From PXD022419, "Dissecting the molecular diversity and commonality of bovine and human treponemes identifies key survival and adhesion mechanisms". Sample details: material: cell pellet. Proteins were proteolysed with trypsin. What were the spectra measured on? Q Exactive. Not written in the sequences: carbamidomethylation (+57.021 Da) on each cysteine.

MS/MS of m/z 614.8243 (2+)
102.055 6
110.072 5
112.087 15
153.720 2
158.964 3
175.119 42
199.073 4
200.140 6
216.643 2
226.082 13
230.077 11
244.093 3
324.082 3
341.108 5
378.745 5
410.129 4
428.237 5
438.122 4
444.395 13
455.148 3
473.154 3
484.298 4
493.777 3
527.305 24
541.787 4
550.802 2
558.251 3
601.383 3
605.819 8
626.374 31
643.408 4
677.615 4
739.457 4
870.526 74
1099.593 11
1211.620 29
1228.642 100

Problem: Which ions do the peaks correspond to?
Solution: 102.055 (a1) | 112.087 (imm R-NH3) | 175.119 (y1) | 226.082 (b2-H2O) | 230.077 (internal ND) | 244.093 (b2) | 341.108 (b3-H2O) | 378.745 (y6^2) | 428.237 (y3-NH3) | 455.148 (b4-H2O) | 527.305 (y4-NH3) | 541.787 (y9-NH3^2) | 605.819 (prec-H2O^2) | 626.374 (y5-NH3) | 739.457 (y6-NH3) | 870.526 (y7) | 1099.593 (y9) | 1228.642 (prec)

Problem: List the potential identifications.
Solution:
  ENDNIVVNRR, 0.99

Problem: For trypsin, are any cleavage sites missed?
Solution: The peptide has 1, after R9.

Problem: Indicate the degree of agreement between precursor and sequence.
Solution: The m/z should be 614.8233 in theory, so the error is +1.7 ppm.

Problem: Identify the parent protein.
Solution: Cytidylate kinase (rpsA, A0A0B7GP67, Treponema phagedenis), residues 404 to 413.